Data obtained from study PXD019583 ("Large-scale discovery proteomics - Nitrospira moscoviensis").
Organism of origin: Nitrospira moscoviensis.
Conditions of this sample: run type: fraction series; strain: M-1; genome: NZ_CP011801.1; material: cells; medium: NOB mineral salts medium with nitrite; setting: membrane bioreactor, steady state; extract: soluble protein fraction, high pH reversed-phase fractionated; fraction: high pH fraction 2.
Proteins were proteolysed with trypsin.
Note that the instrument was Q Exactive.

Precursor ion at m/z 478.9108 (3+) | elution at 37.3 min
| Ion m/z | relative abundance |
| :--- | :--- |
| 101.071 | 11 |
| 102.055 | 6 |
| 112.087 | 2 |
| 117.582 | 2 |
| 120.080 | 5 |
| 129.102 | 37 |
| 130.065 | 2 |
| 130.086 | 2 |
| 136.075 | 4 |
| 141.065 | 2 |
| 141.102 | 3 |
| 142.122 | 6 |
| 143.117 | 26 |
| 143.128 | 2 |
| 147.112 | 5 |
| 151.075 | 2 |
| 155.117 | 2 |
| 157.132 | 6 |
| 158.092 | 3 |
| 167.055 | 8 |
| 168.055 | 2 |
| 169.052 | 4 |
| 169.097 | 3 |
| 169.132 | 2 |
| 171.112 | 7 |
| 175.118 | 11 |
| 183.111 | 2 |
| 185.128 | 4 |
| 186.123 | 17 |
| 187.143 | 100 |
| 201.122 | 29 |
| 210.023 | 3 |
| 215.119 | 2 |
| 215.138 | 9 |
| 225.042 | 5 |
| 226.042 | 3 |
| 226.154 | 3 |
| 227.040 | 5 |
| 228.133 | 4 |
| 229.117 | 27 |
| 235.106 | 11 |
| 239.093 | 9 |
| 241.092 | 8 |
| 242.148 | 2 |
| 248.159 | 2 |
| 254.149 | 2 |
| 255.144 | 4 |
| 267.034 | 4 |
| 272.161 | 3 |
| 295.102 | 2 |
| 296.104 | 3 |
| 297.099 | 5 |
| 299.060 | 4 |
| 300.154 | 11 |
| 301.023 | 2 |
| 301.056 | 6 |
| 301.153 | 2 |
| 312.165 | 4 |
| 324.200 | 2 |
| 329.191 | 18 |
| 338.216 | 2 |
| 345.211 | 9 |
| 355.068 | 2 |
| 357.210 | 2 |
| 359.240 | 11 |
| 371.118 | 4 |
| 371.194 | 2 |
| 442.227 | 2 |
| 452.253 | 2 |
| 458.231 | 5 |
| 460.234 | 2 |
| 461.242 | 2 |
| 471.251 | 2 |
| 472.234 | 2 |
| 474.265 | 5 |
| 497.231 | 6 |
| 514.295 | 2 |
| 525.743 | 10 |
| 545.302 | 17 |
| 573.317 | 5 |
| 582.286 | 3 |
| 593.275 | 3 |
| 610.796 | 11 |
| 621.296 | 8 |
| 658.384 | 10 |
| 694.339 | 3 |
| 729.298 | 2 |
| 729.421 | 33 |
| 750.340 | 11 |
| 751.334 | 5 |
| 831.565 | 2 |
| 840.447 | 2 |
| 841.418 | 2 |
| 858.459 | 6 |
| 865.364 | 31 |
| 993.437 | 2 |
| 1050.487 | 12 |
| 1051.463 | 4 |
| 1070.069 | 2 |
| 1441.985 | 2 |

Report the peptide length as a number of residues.
It has 13 residues.

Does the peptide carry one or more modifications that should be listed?
No modification to report.

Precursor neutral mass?
In daltons, 1433.711, from (m/z − 1.00728) × 3.

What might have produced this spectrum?
TIGLGKDEYEGPR - confident, 99%

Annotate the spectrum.
102.055 -> imm. E, 112.087 -> imm. R-17, 136.075 -> imm. Y, 158.092 -> y1-17, 175.118 -> y1, 187.143 -> a2, 215.138 -> b2, 228.133 -> int. GLG, 254.149 -> b3-18, 255.144 -> y2-17, 272.161 -> b3, 312.165 -> y3-17, 329.191 -> y3, 458.231 -> y4, 497.231 -> y8^2, 525.743 -> y9^2, 582.286 -> b11^2, 610.796 -> y11^2, 621.296 -> y5, 750.340 -> y6, 865.364 -> y7, 1050.487 -> y9
Likely interfering peptide: VEAIADAIR, charge 2, m/z 479.27; its peaks: 229.117 -> b2, 300.154 -> b3, 359.240 -> y3, 474.265 -> y4, 545.302 -> y5, 658.384 -> y6, 729.421 -> y7, 858.459 -> y8